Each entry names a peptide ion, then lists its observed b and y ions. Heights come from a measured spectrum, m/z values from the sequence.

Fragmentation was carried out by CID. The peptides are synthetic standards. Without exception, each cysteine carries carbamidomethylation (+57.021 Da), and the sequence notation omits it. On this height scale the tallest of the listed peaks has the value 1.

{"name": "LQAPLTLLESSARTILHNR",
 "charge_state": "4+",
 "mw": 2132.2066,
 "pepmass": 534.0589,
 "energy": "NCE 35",
 "Mz": [175.119, 180.440, 213.614, 242.150, 270.156, 289.162, 303.851, 313.187, 356.540, 377.222, 385.551, 410.240, 426.221, 428.565, 455.272, 466.260, 490.791, 503.955, 523.324, 534.307, 537.637, 539.305, 575.332, 577.823, 615.691, 624.372, 631.362, 642.344, 652.389, 653.706, 674.048, 690.896, 698.886, 737.456, 753.437, 755.428, 797.962, 805.952, 850.540, 854.504, 862.494, 909.538, 911.021, 946.539, 979.582, 980.575, 1066.614, 1067.607, 1153.646, 1224.683],
 "y": [0.01, 0.01, 0.01, 0.28, 0.02, 0.01, 0.01, 0.13, 0.01, 0.01, 0.02, 0.01, 0.12, 0.05, 0.01, 0.18, 0.10, 0.10, 0.04, 0.01, 0.01, 0.06, 0.03, 0.25, 0.02, 0.08, 1.00, 0.35, 0.01, 0.02, 0.10, 0.02, 0.39, 0.19, 0.01, 0.09, 0.01, 0.15, 0.02, 0.01, 0.05, 0.01, 0.02, 0.01, 0.01, 0.01, 0.01, 0.01, 0.01, 0.01],
 "ion": ["y1", "y4+++", "y3++", "b2", "y4++", "y2", "y7+++", "b3", "y9+++", "y6++", "y10+++", "b4", "y3", "y11+++", "y7++", "y12+++", "y8++", "y13+++", "b5", "y9++", "y14+++", "y4", "y15+++", "y10++", "b17+++", "b6", "y17+++", "y11++", "y5", "b18+++", "y18+++", "b13++", "y12++", "b7", "y6", "y13++", "b15++", "y14++", "b8", "b16++", "y15++", "y7", "y16++", "y17++", "b9", "y8", "b10", "y9", "b11", "b12"]}

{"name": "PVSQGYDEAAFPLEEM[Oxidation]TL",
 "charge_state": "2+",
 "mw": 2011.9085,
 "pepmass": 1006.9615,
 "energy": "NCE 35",
 "Mz": [284.160, 380.185, 412.219, 469.241, 509.228, 632.304, 638.270, 747.331, 751.354, 848.407, 876.373, 947.411, 995.475, 1018.448, 1066.513, 1137.550, 1165.516, 1262.569, 1266.592, 1375.653, 1381.619, 1504.695, 1544.682, 1601.704, 1633.738, 1729.763, 1780.773, 1816.795],
 "y": [0.01, 0.01, 0.01, 0.01, 0.01, 0.02, 0.01, 0.02, 0.01, 1.00, 0.05, 0.08, 0.37, 0.14, 0.08, 0.05, 0.95, 0.01, 0.01, 0.03, 0.02, 0.02, 0.01, 0.01, 0.01, 0.01, 0.01, 0.01],
 "ion": ["b3", "y3", "b4", "b5", "y4", "b6", "y5", "b7", "y6", "y7", "b8", "b9", "y8", "b10", "y9", "y10", "b11", "b12", "y11", "b13", "y12", "b14", "y13", "y14", "b15", "y15", "b16", "y16"]}

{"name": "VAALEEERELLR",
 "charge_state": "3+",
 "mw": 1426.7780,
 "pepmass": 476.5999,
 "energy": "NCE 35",
 "Mz": [144.605, 171.113, 175.119, 201.147, 242.150, 288.203, 343.719, 355.234, 401.287, 484.277, 514.256, 530.330, 570.798, 593.825, 613.319, 627.340, 629.344, 664.862, 686.431, 742.362, 815.473, 898.463, 944.516, 1027.505, 1140.589],
 "y": [0.01, 0.28, 0.01, 0.01, 0.10, 0.01, 0.02, 0.04, 0.01, 0.01, 0.01, 0.03, 0.01, 0.25, 0.03, 0.01, 1.00, 0.79, 0.01, 0.01, 0.01, 0.01, 0.01, 0.01, 0.01],
 "ion": ["y2++", "b2", "y1", "y3++", "b3", "y2", "y5++", "b4", "y3", "b5", "b9++", "y4", "b10++", "y9++", "b6", "b11++", "y10++", "y11++", "y5", "b7", "y6", "b8", "y7", "b9", "b10"]}

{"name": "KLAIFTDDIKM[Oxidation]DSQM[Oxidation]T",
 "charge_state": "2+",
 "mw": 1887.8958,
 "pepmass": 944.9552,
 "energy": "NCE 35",
 "Mz": [267.101, 313.223, 395.159, 426.307, 482.192, 493.220, 509.284, 550.734, 573.332, 573.376, 597.218, 608.247, 674.424, 704.363, 732.305, 744.254, 747.879, 789.451, 811.908, 872.349, 880.908, 885.426, 904.477, 985.433, 1017.562, 1100.460, 1145.656, 1215.487, 1292.692, 1316.534, 1407.719, 1463.603, 1494.751, 1576.687, 1622.809, 1647.724, 1760.808],
 "y": [0.01, 0.03, 0.01, 0.16, 0.05, 0.01, 0.01, 0.01, 0.14, 0.14, 0.02, 0.01, 0.09, 0.02, 0.01, 0.10, 0.02, 0.32, 0.20, 0.35, 0.41, 0.38, 1.00, 0.35, 0.40, 0.21, 0.21, 0.15, 0.04, 0.23, 0.22, 0.26, 0.08, 0.07, 0.05, 0.06, 0.01],
 "ion": ["y2", "b3", "y3", "b4", "y4", "y8++", "b9++", "y9++", "b10++", "b5", "y5", "y10++", "b6", "b12++", "y12++", "y6", "b13++", "b7", "b14++", "y7", "y15++", "b15++", "b8", "y8", "b9", "y9", "b10", "y10", "b11", "y11", "b12", "y12", "b13", "y13", "b14", "y14", "y15"]}

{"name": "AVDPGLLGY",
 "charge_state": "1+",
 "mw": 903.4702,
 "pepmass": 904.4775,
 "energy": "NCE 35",
 "Mz": [286.140, 352.187, 383.193, 440.214, 465.271, 522.292, 553.298, 619.345, 666.382, 723.404, 734.372, 833.440],
 "y": [0.01, 0.01, 0.03, 0.01, 0.01, 0.01, 0.29, 0.99, 1.00, 0.38, 0.25, 0.01],
 "ion": ["b3", "y3", "b4", "b5", "y4", "y5", "b6", "y6", "b7", "b8", "y7", "y8"]}

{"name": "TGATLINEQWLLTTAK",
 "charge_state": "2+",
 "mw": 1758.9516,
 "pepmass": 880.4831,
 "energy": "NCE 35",
 "Mz": [319.198, 331.161, 420.245, 444.245, 480.779, 533.329, 545.301, 557.329, 602.322, 646.413, 658.864, 671.372, 715.406, 765.930, 800.415, 801.448, 832.493, 928.473, 960.551, 1089.594, 1114.553, 1203.637, 1227.637, 1316.721, 1340.721, 1429.805, 1441.769, 1530.853, 1542.816, 1601.890, 1613.853],
 "y": [0.05, 0.02, 0.22, 0.09, 0.01, 0.21, 0.01, 0.12, 0.01, 0.15, 0.03, 0.03, 0.01, 0.07, 0.04, 0.02, 0.22, 0.05, 0.24, 0.23, 0.06, 1.00, 0.09, 0.53, 0.12, 0.12, 0.04, 0.02, 0.01, 0.01, 0.01],
 "ion": ["y3", "b4", "y4", "b5", "y8++", "y5", "y9++", "b6", "y10++", "y6", "y11++", "b7", "y12++", "y13++", "b8", "y14++", "y7", "b9", "y8", "y9", "b10", "y10", "b11", "y11", "b12", "y12", "b13", "y13", "b14", "y14", "b15"]}

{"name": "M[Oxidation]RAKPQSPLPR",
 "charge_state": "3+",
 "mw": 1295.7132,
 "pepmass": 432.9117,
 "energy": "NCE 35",
 "Mz": [175.119, 188.094, 193.132, 241.658, 252.142, 272.172, 285.174, 300.668, 304.144, 349.203, 364.697, 375.181, 385.256, 397.730, 408.213, 456.740, 461.777, 482.309, 497.296, 503.276, 513.282, 561.808, 569.341, 600.329, 697.399, 728.387, 794.452, 815.419, 912.472],
 "y": [0.05, 0.01, 0.01, 0.07, 0.02, 0.09, 0.04, 0.07, 0.03, 0.02, 0.04, 0.06, 0.12, 0.36, 0.16, 0.02, 0.03, 1.00, 0.08, 0.21, 0.16, 0.03, 0.68, 0.02, 0.07, 0.01, 0.04, 0.01, 0.01],
 "ion": ["y1", "b3++", "y3++", "y4++", "b4++", "y2", "y5++", "b5++", "b2", "y6++", "b6++", "b3", "y3", "y7++", "b7++", "b8++", "y8++", "y4", "y9++", "b4", "b9++", "b10++", "y5", "b5", "y6", "b6", "y7", "b7", "b8"]}

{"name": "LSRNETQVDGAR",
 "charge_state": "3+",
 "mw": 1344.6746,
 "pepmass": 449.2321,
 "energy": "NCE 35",
 "Mz": [175.119, 201.123, 209.606, 236.137, 246.156, 259.140, 300.659, 303.178, 323.169, 351.182, 357.224, 373.693, 415.212, 418.204, 464.746, 471.267, 495.236, 517.273, 522.259, 550.770, 573.286, 586.289, 600.310, 616.803, 645.331, 701.358, 746.379, 829.416, 928.485, 1043.512],
 "y": [0.02, 0.01, 0.01, 0.01, 0.01, 0.10, 0.02, 0.28, 0.11, 0.27, 0.02, 0.05, 0.70, 0.92, 0.32, 0.02, 0.01, 1.00, 0.26, 0.01, 0.09, 0.02, 0.09, 0.18, 0.26, 0.13, 0.01, 0.13, 0.01, 0.01],
 "ion": ["y1", "b2", "y4++", "b4++", "y2", "y5++", "b5++", "y3", "y6++", "b6++", "b3", "y7++", "b7++", "y4", "b8++", "b4", "y9++", "y5", "b9++", "b10++", "y10++", "b11++", "b5", "y11++", "y6", "b6", "y7", "b7", "b8", "b9"]}

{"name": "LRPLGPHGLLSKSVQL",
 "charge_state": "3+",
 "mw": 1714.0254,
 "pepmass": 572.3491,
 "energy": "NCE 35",
 "Mz": [184.126, 260.160, 269.179, 270.192, 317.705, 331.198, 359.229, 367.245, 386.235, 414.746, 444.282, 446.261, 471.288, 472.792, 480.329, 527.830, 537.351, 541.322, 618.359, 634.404, 635.393, 661.388, 678.909, 723.427, 728.443, 771.462, 774.472, 792.473, 801.478, 828.484, 887.556, 941.568, 944.578, 1054.652, 1081.636, 1141.684, 1269.779],
 "y": [0.01, 0.10, 0.02, 0.12, 0.04, 0.01, 0.06, 0.02, 0.52, 0.74, 0.04, 0.05, 1.00, 0.09, 0.12, 0.64, 0.20, 0.07, 0.07, 0.06, 0.28, 0.47, 0.18, 0.32, 0.59, 0.11, 0.37, 0.73, 0.11, 0.03, 0.11, 0.04, 0.29, 0.02, 0.02, 0.01, 0.01],
 "ion": ["b3++", "y2", "b5++", "b2", "b6++", "y6++", "y3", "b3", "b7++", "b8++", "y8++", "y4", "b9++", "y9++", "b4", "b10++", "b5", "y10++", "y12++", "b6", "b12++", "y6", "b13++", "y14++", "b14++", "b7", "y7", "b15++", "y15++", "b8", "y8", "b9", "y9", "b10", "y10", "b11", "b12"]}

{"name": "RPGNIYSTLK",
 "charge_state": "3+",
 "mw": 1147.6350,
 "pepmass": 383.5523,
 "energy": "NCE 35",
 "Mz": [147.113, 156.095, 181.126, 213.116, 224.642, 254.161, 260.197, 269.658, 306.174, 311.183, 351.190, 361.245, 362.716, 394.706, 419.737, 425.226, 445.230, 448.248, 448.277, 538.310, 611.340, 701.373, 724.424, 788.405, 889.453],
 "y": [0.18, 0.14, 0.05, 0.15, 0.08, 0.34, 0.18, 0.66, 0.59, 0.11, 0.65, 0.34, 0.29, 0.04, 0.06, 0.49, 0.30, 1.00, 1.00, 0.37, 0.90, 0.01, 0.03, 0.01, 0.01],
 "ion": ["y1", "b3++", "y3++", "b4++", "y4++", "b2", "y2", "b5++", "y5++", "b3", "b6++", "y3", "y6++", "b7++", "y7++", "b4", "b8++", "y8++", "y4", "b5", "y5", "b6", "y6", "b7", "b8"]}

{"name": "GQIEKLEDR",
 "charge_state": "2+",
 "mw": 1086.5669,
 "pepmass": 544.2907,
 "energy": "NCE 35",
 "Mz": [175.119, 186.087, 290.146, 299.171, 330.687, 335.200, 395.209, 419.188, 428.214, 451.751, 457.235, 515.780, 532.273, 556.309, 660.367, 669.393, 789.410, 798.436, 902.494, 913.463],
 "y": [0.24, 0.39, 0.61, 0.16, 0.07, 0.01, 0.02, 0.30, 0.16, 0.87, 0.01, 0.04, 0.70, 0.04, 0.76, 0.17, 1.00, 0.51, 0.56, 0.40],
 "ion": ["y1", "b2", "y2", "b3", "y5++", "b6++", "y6++", "y3", "b4", "y7++", "b8++", "y8++", "y4", "b5", "y5", "b6", "y6", "b7", "y7", "b8"]}

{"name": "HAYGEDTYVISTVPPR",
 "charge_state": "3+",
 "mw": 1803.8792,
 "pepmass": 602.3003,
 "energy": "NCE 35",
 "Mz": [175.119, 185.116, 209.103, 215.098, 272.172, 285.174, 337.132, 369.224, 372.167, 385.232, 429.188, 434.766, 468.293, 469.188, 516.298, 518.722, 558.231, 569.341, 575.264, 618.780, 656.373, 669.304, 673.258, 717.367, 718.838, 767.365, 769.457, 774.305, 798.899, 815.891, 868.525, 937.369, 1031.588, 1036.437, 1149.521, 1236.553, 1337.601, 1436.669],
 "y": [0.01, 0.01, 0.01, 0.01, 0.01, 0.01, 0.01, 1.00, 0.01, 0.05, 0.05, 0.04, 0.23, 0.10, 0.03, 0.10, 0.07, 0.14, 0.39, 0.15, 0.18, 0.05, 0.07, 0.01, 0.50, 0.01, 0.07, 0.07, 0.01, 0.02, 0.01, 0.05, 0.01, 0.07, 0.01, 0.01, 0.01, 0.01],
 "ion": ["y1", "y3++", "b2", "b4++", "y2", "y5++", "b6++", "y3", "b3", "y7++", "b4", "y8++", "y4", "b8++", "y9++", "b9++", "b5", "y5", "b10++", "b11++", "y6", "b12++", "b6", "y13++", "b13++", "b14++", "y7", "b7", "y14++", "b15++", "y8", "b8", "y9", "b9", "b10", "b11", "b12", "b13"]}